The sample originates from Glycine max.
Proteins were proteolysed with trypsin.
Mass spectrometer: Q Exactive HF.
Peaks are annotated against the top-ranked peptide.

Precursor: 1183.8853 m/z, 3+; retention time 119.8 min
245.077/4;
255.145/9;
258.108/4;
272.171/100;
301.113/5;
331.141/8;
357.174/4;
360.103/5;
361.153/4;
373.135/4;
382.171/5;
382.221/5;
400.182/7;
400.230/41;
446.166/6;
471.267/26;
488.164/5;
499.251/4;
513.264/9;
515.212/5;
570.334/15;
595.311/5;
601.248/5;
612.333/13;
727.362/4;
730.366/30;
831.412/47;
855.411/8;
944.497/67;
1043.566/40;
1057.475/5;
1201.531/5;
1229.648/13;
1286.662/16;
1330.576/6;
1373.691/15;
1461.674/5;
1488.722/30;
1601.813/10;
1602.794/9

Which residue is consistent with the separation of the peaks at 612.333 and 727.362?
It works out to 115.029, which fits aspartate (D) (residue mass 115.027).

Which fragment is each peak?
245.077 is internal-DE | 255.145 is y2-NH3 | 258.108 is internal-EQ | 272.171 is y2 | 301.113 is internal-EGN | 331.141 is internal-SGW | 357.174 is y6-NH3++ | 360.103 is internal-DDE | 361.153 is internal-TC[+57.0215]V | 373.135 is internal-DEQ | 382.221 is y3-H2O | 400.182 is internal-VEGN | 400.230 is y3 | 446.166 is internal-DSGW | 471.267 is y4 | 488.164 is internal-DDEQ | 513.264 is b5 | 570.334 is y5 | 595.311 is b6-NH3 | 612.333 is b6 | 727.362 is b7 | 730.366 is y6 | 831.412 is y7 | 855.411 is b8 | 944.497 is y8 | 1043.566 is y9 | 1057.475 is b10 | 1201.531 is b12 | 1229.648 is y10 | 1286.662 is y11 | 1330.576 is b13-H2O | 1373.691 is y12 | 1461.674 is b14 | 1488.722 is y13 | 1601.813 is y14

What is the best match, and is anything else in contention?
1. IVEGNVDQSDGSFLDDEQIDSGWVLTC[+57.0215]VAQPR (confidence 99%)

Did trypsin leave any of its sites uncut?
There are none.

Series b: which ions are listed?
b5, b6, b7, b8, b10, b12 and b14.

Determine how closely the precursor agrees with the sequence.
The deviation from the calculated m/z of 1183.8861 is -0.7 ppm.